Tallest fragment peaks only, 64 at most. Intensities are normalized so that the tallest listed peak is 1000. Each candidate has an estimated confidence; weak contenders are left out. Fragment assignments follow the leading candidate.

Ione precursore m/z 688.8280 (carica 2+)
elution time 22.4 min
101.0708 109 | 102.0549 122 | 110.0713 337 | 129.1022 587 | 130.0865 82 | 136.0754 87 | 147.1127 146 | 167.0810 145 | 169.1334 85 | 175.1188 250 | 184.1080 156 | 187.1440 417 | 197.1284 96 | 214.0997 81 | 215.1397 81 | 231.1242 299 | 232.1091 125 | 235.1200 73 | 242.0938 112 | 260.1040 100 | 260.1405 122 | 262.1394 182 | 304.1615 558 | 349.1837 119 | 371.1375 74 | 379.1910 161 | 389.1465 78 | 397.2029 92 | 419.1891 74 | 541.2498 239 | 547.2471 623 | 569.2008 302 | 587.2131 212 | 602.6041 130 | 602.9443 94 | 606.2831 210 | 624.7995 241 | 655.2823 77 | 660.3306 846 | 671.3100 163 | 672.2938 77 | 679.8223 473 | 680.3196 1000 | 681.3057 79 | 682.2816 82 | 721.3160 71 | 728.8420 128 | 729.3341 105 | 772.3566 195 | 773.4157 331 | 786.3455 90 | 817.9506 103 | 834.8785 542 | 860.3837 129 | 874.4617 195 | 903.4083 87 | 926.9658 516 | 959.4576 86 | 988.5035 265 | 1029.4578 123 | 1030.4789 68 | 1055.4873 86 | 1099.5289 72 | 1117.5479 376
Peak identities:
  175.12 y1
  304.16 y2
  419.19 y3
  547.25 y5
  660.33 y6
  773.42 y7
  874.46 y8
  988.50 y9
  1117.55 y10
  624.80 y11++
  260.10 b2
  389.15 b3
  1099.53 y10-H2O
  242.09 b2-H2O
  371.14 b3-H2O
  587.21 b5-NH3
  1055.49 b10-H2O
  101.07 a1
  232.11 a2
  679.82 precursor-H2O++
  680.32 precursor-NH3++
  187.14 int TI-CO
  197.13 int TI-H2O
  215.14 int TI
  102.05 immonium E
Peptide matches:
#1 QMENTILGADER	99%
Mods: none; Chemical formula: C55H93N17O22S; Theoretical neutral mass: 1375.6402 Da; Precursor error: +0.9 ppm; Intensity explained: 52%; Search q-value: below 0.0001; Protein: DNA mismatch repair protein MutS (mutS, B2UMX9); Organism: Akkermansia muciniphila; Order not fixed by the main ion series: G8-A9

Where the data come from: The analysed material came from Akkermansia muciniphila ATCC BAA-835. The peptides result from digestion with trypsin. For these measurements the instrument was Orbitrap Exploris 480 and fragmentation was done by HCD.